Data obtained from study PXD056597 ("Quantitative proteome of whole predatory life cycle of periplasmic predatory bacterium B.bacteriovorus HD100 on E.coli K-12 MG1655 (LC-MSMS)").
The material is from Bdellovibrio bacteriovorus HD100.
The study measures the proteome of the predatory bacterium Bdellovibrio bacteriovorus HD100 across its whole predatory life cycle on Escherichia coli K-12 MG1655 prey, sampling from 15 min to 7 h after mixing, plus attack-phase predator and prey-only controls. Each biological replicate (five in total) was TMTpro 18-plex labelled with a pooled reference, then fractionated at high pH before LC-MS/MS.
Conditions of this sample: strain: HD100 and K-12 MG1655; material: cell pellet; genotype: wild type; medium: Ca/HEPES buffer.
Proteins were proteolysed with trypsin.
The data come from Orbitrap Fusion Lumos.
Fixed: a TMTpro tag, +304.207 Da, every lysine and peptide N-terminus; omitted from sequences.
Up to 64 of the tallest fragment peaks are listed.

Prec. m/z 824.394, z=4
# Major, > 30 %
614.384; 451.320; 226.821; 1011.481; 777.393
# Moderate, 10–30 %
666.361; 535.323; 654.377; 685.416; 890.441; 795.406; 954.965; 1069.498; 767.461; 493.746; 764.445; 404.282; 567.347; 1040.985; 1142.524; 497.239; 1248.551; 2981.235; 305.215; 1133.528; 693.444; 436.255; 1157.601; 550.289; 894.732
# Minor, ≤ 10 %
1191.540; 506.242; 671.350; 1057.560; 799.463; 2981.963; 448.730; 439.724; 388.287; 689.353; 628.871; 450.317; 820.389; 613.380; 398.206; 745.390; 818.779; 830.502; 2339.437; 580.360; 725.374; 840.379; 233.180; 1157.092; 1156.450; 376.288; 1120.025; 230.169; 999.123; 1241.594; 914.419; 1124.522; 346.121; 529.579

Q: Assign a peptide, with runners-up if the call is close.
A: MVMETDMVVGRPEEGDGQDDNAYK, probability 0.99

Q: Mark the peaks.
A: 305.215: intact tag; 436.255: b1; 451.320: y1; 535.323: b2; 614.384: y2; 666.361: b3; 685.416: y3; 777.393: b11 2+; 795.406: b4; 799.463: y4; 890.441: b13 2+; 954.965: b14 2+; 1011.481: b6; 1040.985: b16 2+; 1069.498: b17 2+; 1133.528: b18 2+; 1142.524: b7; 1191.540: y19-NH3 2+; 1241.594: b8; 1248.551: b20 2+

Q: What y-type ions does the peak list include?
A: y1, y2, y3 and y4.

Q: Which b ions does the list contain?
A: b1, b2, b3, b4, b6, b7, b8, b11, b13, b14, b16, b17, b18 and b20.

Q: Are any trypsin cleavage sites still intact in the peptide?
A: The peptide contains none.